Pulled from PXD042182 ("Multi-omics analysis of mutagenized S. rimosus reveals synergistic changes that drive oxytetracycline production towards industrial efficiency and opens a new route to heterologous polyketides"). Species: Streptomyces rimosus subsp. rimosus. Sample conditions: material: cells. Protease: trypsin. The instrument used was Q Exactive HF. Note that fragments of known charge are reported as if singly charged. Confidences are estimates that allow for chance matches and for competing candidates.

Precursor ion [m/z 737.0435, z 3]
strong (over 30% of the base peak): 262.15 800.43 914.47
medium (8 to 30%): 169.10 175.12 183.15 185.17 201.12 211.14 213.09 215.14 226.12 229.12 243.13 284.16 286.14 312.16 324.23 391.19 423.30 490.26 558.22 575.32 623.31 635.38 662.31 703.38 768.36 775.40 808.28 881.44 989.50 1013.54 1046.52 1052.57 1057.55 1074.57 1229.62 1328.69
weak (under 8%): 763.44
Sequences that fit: {"MDPDVPLIVSEVNPQAISER": "99%"}
Mods: none
Formula: C95H157N25O33S
Backbone bonds with an ion: 11 of 19
Source protein: Aspartate-semialdehyde dehydrogenase (asd2, A0ABY3Z7M0)
Neutral mass: 2208.109 Da
Assignments:
175.12  y1
391.19  y3
575.32  y5
703.38  y6
800.43  y7
914.47  y8
1013.54  y9
1229.62  y11
1328.69  y12
558.22  b5
768.36  b7
881.44  b8
183.15  int(PL-CO)
201.12  int(IS)
211.14  int(PL)
213.09  int(DP)
226.12  int(PQ)
229.12  int(EV)
312.16  int(PDV)
324.23  int(PLI)
423.30  int(VPLI)
635.38  int(PDVPLI)